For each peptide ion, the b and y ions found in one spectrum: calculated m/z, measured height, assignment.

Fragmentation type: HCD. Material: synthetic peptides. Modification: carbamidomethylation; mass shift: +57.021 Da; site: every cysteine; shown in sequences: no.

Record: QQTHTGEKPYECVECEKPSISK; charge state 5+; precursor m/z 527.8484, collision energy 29
[147.1128, 100] = y(1)
[234.1448, 21] = y(2)
[257.1244, 8] = b(2)
[266.1605, 19] = y(5)^2
[330.2080, 8] = y(6)^2
[446.2127, 8] = y(11)^3
[474.7446, 50] = y(8)^2
[495.2310, 14] = b(4)
[504.2489, 9] = b(9)^2
[520.2367, 10] = b(13)^3
[531.3137, 71] = y(5)
[539.2659, 62] = y(9)^2
[563.2509, 27] = b(14)^3
[575.9323, 16] = y(14)^3
[588.8001, 39] = y(10)^2
[596.2787, 32] = b(5)
[650.3018, 17] = b(11)^2
[661.6448, 10] = y(16)^3
[668.8154, 30] = y(11)^2
[680.6519, 23] = y(17)^3
[714.3345, 29] = y(18)^3
[733.3367, 19] = y(12)^2
[863.3948, 23] = y(14)^2

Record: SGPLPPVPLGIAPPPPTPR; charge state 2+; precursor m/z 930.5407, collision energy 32
[145.0608, 1] = b(2)
[175.1190, 1] = y(1)
[242.1135, 25] = b(3)
[272.1717, 2] = y(2)
[355.1976, 4] = b(4)
[452.2504, 3] = b(5)
[470.2722, 1] = y(4)
[549.3031, 1] = b(6)
[567.3250, 2] = y(5)
[606.8586, 2] = y(12)^2
[648.3715, 14] = b(7)
[656.3928, 1] = y(13)^2
[664.3777, 4] = y(6)
[704.9192, 1] = y(14)^2
[753.4456, 100] = y(15)^2
[761.4304, 21] = y(7)
[832.4676, 8] = y(8)
[858.5084, 1] = b(9)
[858.5140, 1] = y(17)^2
[915.5298, 1] = b(10)
[945.5516, 2] = y(9)
[1002.5731, 5] = y(10)
[1028.6139, 1] = b(11)
[1099.6510, 1] = b(12)
[1115.6571, 1] = y(11)
[1196.7037, 1] = b(13)
[1212.7100, 40] = y(12)
[1293.7566, 1] = b(14)
[1311.7783, 2] = y(13)
[1408.8311, 11] = y(14)
[1487.8621, 1] = b(16)
[1505.8839, 20] = y(15)
[1618.9679, 1] = y(16)

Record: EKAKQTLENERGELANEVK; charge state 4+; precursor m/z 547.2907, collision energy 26
[147.1128, 19] = y(1)
[246.1812, 43] = y(2)
[258.1448, 1] = b(2)
[280.6556, 1] = y(5)^2
[293.1714, 2] = b(5)^2
[329.1819, 2] = b(3)
[337.1976, 1] = y(6)^2
[343.6952, 1] = b(6)^2
[375.2238, 1] = y(3)
[400.2372, 3] = b(7)^2
[420.2177, 1] = y(11)^3
[443.2370, 1] = b(11)^3
[457.2769, 4] = b(4)
[463.2319, 2] = y(12)^3
[464.7585, 2] = b(8)^2
[489.2667, 8] = y(4)
[500.9266, 2] = y(13)^3
[505.2584, 2] = b(13)^3
[508.2802, 5] = y(9)^2
[521.7800, 1] = b(9)^2
[534.6092, 2] = y(14)^3
[560.3038, 8] = y(5)
[566.6321, 2] = b(15)^3
[572.8015, 7] = y(10)^2
[577.2953, 2] = y(15)^3
[585.3355, 2] = b(5)
[604.6464, 5] = b(16)^3
[619.9937, 10] = y(16)^3
[629.8229, 49] = y(11)^2
[643.6727, 54] = y(17)^3
[647.6606, 5] = b(17)^3
[673.3879, 3] = y(6)
[680.6834, 1] = b(18)^3
[686.3710, 9] = y(18)^3
[686.3832, 9] = b(6)
[694.3442, 100] = y(12)^2
[750.8863, 22] = y(13)^2
[757.3839, 3] = b(13)^2
[799.4672, 2] = b(7)
[801.4101, 15] = y(14)^2
[813.9259, 4] = b(14)^2
[849.4445, 8] = b(15)^2
[859.4520, 1] = y(8)
[865.4394, 6] = y(15)^2
[906.4659, 8] = b(16)^2
[970.9872, 3] = b(17)^2